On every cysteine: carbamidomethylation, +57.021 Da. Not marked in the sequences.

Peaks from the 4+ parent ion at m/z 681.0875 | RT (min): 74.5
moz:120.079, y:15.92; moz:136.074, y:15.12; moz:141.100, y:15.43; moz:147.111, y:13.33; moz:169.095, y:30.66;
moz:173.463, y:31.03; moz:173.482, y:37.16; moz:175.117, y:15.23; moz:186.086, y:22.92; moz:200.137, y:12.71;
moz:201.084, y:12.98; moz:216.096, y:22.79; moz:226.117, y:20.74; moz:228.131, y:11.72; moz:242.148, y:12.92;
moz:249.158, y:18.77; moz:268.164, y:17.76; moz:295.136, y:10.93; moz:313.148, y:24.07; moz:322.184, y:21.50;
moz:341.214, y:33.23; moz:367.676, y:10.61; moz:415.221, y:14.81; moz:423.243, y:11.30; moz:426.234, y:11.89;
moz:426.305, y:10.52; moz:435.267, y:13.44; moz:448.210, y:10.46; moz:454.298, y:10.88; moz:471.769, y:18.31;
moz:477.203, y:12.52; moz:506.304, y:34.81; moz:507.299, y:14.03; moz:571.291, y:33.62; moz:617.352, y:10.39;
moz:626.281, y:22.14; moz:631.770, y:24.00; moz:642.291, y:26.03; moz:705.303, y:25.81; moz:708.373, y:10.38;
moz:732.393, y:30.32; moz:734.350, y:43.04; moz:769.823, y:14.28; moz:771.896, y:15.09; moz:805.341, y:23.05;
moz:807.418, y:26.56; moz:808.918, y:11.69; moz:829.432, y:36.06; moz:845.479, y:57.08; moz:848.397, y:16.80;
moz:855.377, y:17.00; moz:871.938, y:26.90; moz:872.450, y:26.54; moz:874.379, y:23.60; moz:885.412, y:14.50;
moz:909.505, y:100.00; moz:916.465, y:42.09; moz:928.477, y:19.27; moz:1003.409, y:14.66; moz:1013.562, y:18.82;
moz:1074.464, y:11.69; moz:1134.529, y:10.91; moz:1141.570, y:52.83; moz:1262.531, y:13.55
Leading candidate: LAHLAPELPAVAEFSTAETMGHSADR, probability 0.99
Modifications: none; Molecular formula: C118H185N33O39S; Cleavages seen: 16 of 25; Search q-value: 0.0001; Neutral mass: 2720.321 Da; Residues the ladder does not order: L1-H3, P6-E7, S15-A17, T19-M20, G21-H22, S23-D25
Peak labels:
moz:120.079, y:15.92, ann:immonium F; moz:136.074, y:15.12, ann:unknown; moz:141.100, y:15.43, ann:unknown; moz:147.111, y:13.33, ann:unknown; moz:169.095, y:30.66, ann:unknown;
moz:173.463, y:31.03, ann:unknown; moz:173.482, y:37.16, ann:unknown; moz:175.117, y:15.23, ann:y1; moz:186.086, y:22.92, ann:unknown; moz:200.137, y:12.71, ann:unknown;
moz:201.084, y:12.98, ann:unknown; moz:216.096, y:22.79, ann:y4-NH3(2+); moz:226.117, y:20.74, ann:unknown; moz:228.131, y:11.72, ann:unknown; moz:242.148, y:12.92, ann:AVA internal;
moz:249.158, y:18.77, ann:unknown; moz:268.164, y:17.76, ann:PAV internal; moz:295.136, y:10.93, ann:unknown; moz:313.148, y:24.07, ann:unknown; moz:322.184, y:21.50, ann:b3;
moz:341.214, y:33.23, ann:unknown; moz:367.676, y:10.61, ann:unknown; moz:415.221, y:14.81, ann:unknown; moz:423.243, y:11.30, ann:b8(2+); moz:426.234, y:11.89, ann:unknown;
moz:426.305, y:10.52, ann:unknown; moz:435.267, y:13.44, ann:b4; moz:448.210, y:10.46, ann:y4; moz:454.298, y:10.88, ann:unknown; moz:471.769, y:18.31, ann:b9(2+);
moz:477.203, y:12.52, ann:unknown; moz:506.304, y:34.81, ann:b5; moz:507.299, y:14.03, ann:unknown; moz:571.291, y:33.62, ann:unknown; moz:617.352, y:10.39, ann:unknown;
moz:626.281, y:22.14, ann:y18(3+); moz:631.770, y:24.00, ann:y12(2+); moz:642.291, y:26.03, ann:y6; moz:705.303, y:25.81, ann:y13(2+); moz:708.373, y:10.38, ann:unknown;
moz:732.393, y:30.32, ann:b7; moz:734.350, y:43.04, ann:unknown; moz:769.823, y:14.28, ann:y14(2+); moz:771.896, y:15.09, ann:unknown; moz:805.341, y:23.05, ann:y15(2+);
moz:807.418, y:26.56, ann:unknown; moz:808.918, y:11.69, ann:unknown; moz:829.432, y:36.06, ann:unknown; moz:845.479, y:57.08, ann:b8; moz:848.397, y:16.80, ann:unknown;
moz:855.377, y:17.00, ann:unknown; moz:871.938, y:26.90, ann:unknown; moz:872.450, y:26.54, ann:unknown; moz:874.379, y:23.60, ann:y8; moz:885.412, y:14.50, ann:unknown;
moz:909.505, y:100.00, ann:unknown; moz:916.465, y:42.09, ann:unknown; moz:928.477, y:19.27, ann:unknown; moz:1003.409, y:14.66, ann:y9; moz:1013.562, y:18.82, ann:b10;
moz:1074.464, y:11.69, ann:unknown; moz:1134.529, y:10.91, ann:unknown; moz:1141.570, y:52.83, ann:unknown; moz:1262.531, y:13.55, ann:y12
Likely co-fragmented peptide: NTNFPSQLPQSPDIDTLR (3+), giving b4 477.20, y5 617.35, y7 829.43, y8 916.47, y10 1141.57

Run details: Material from Labeo rohita was analysed. Protein cleavage by trypsin. Measured on Orbitrap Fusion (HCD).